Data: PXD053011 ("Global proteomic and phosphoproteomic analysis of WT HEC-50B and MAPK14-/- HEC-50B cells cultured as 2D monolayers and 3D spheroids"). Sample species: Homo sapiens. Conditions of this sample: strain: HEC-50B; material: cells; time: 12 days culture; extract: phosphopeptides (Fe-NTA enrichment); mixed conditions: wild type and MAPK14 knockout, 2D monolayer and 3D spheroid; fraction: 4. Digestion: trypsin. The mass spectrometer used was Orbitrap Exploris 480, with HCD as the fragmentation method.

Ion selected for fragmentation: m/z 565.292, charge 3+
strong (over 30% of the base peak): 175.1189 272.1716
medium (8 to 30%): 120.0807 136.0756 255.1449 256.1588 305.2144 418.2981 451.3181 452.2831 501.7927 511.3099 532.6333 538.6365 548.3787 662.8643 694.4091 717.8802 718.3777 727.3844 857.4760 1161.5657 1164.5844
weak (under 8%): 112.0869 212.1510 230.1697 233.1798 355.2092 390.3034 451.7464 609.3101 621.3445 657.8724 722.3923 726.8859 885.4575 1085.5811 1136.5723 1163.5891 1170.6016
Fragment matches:
y1 +R	175.1189
y2 +P	272.1716
b1 +(tmtpro)-I	418.2981
b3 +FE	694.4091
b4 +Y	857.4760
b6 +LD	1085.5811
b7^2+ +R	621.3445
y2-NH3	255.1449
y3-H3PO4	355.2092
y4-H3PO4	511.3099
y4-H3PO4^2+	256.1588
y7-H3PO4^2+	451.7464
b8-H3PO4^2+	662.8643
a1	390.3034
precursor-H3PO4^3+	532.6333
R-NH3 immonium	112.0869
F immonium	120.0807
Y immonium	136.0756
cleaved tag	305.2144
First choice: (tmtpro)-IFEYLDRT(ph)PR
Probability: 99%
Chemical formula: C68[13C]7H118N17[15N]2O23P | Calculated mass: 1692.8561 Da | Share of listed intensity explained: 67% | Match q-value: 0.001 | Protein match: Antigen peptide transporter 1 (TAP1, Q03518) | Protein positions: 478-487 | Protein's organism: Homo sapiens | Neutral mass: 1692.854 Da